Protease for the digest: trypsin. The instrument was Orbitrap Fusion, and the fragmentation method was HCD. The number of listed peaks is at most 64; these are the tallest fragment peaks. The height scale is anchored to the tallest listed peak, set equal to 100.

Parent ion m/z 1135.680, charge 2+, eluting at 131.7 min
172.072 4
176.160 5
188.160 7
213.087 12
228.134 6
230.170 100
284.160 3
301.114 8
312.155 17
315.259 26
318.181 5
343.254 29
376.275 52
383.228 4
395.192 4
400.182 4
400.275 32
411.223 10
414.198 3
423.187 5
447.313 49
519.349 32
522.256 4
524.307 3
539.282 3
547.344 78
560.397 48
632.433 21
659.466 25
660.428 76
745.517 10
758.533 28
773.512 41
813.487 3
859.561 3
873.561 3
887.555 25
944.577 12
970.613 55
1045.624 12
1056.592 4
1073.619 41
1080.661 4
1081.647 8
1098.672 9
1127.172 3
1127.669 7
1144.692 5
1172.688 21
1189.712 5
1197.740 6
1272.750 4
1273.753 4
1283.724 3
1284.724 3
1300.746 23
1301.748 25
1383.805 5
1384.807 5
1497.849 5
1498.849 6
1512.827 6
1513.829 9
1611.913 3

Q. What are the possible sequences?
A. [TMT6plex]-IGFLINGEVQPDVVLAK[TMT6plex]
Reliability: 0.99

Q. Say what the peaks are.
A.
internal-NG: 172.072
internal-PD: 213.087
internal-IN: 228.134
intact tag: 230.170
internal-NGE: 301.114
internal-PDV: 312.155
a1: 315.259
internal-GFL: 318.181
b1: 343.254
y1: 376.275
internal-NGEV: 400.182
b2: 400.275
internal-PDVV: 411.223
internal-INGE: 414.198
y2: 447.313
a3: 519.349
internal-PDVVL: 524.307
b3: 547.344
y3: 560.397
a4: 632.433
y4: 659.466
b4: 660.428
a5: 745.517
y5: 758.533
b5: 773.512
a6: 859.561
y6: 873.561
b6: 887.555
b7: 944.577
y7: 970.613
a8: 1045.624
b8-NH3: 1056.592
b8: 1073.619
y8-H2O: 1080.661
y8-NH3: 1081.647
y8: 1098.672
prec-NH3++: 1127.172
prec-NH3++ isotope: 1127.669
a9: 1144.692
b9: 1172.688
y9: 1197.740
a10: 1272.750
a10 isotope: 1273.753
b10-NH3: 1283.724
b10-NH3 isotope: 1284.724
b10: 1300.746
b10 isotope: 1301.748
y11: 1383.805
y11 isotope: 1384.807
y12: 1497.849
y12 isotope: 1498.849
b12: 1512.827
b12 isotope: 1513.829

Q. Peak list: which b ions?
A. b1, b2, b3, b4, b5, b6, b7, b8, b9, b10 and b12.

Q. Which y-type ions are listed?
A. y1, y2, y3, y4, y5, y6, y7, y8, y9, y11 and y12.

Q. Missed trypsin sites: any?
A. No.